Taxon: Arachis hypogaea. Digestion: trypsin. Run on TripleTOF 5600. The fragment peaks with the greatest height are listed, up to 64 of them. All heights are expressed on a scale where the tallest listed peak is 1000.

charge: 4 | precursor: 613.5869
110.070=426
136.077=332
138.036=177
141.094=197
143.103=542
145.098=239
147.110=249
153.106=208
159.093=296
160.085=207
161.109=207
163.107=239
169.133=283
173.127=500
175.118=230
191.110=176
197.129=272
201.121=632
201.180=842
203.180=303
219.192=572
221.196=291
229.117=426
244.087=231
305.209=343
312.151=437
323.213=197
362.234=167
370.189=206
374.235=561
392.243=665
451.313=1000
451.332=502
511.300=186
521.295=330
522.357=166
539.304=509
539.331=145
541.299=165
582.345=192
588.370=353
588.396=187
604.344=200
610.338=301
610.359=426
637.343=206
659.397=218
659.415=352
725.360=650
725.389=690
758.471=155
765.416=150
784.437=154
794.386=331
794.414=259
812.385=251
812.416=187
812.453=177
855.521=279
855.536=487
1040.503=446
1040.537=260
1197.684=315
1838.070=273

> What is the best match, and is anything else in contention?
[iTRAQ8plex]-SFADSIDLTVQDPVAHK[iTRAQ8plex]
Assignment confidence: secure, 99%

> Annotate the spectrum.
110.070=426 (H immonium)
136.077=332 (none)
138.036=177 (none)
141.094=197 (none)
143.103=542 (none)
145.098=239 (none)
147.110=249 (none)
153.106=208 (none)
159.093=296 (none)
160.085=207 (none)
161.109=207 (none)
163.107=239 (none)
169.133=283 (none)
173.127=500 (none)
175.118=230 (none)
191.110=176 (none)
197.129=272 (none)
201.121=632 (none)
201.180=842 (none)
203.180=303 (none)
219.192=572 (none)
221.196=291 (none)
229.117=426 (none)
244.087=231 (none)
305.209=343 (none)
312.151=437 (none)
323.213=197 (none)
362.234=167 (none)
370.189=206 (none)
374.235=561 (none)
392.243=665 (b1)
451.313=1000 (y1)
451.332=502 (none)
511.300=186 (none)
521.295=330 (b2-H2O)
522.357=166 (none)
539.304=509 (b2)
539.331=145 (none)
541.299=165 (y7-NH3++)
582.345=192 (a3)
588.370=353 (y2)
588.396=187 (none)
604.344=200 (none)
610.338=301 (none)
610.359=426 (b3)
637.343=206 (none)
659.397=218 (none)
659.415=352 (y3)
725.360=650 (none)
725.389=690 (b4)
758.471=155 (y4)
765.416=150 (none)
784.437=154 (none)
794.386=331 (b5-H2O)
794.414=259 (none)
812.385=251 (none)
812.416=187 (b5)
812.453=177 (none)
855.521=279 (none)
855.536=487 (y5)
1040.503=446 (none)
1040.537=260 (b7)
1197.684=315 (y8)
1838.070=273 (none)

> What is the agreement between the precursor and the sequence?
The calculated m/z is 613.5889, so the error is -3.3 ppm.

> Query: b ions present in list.
b1, b2, b3, b4, b5 and b7.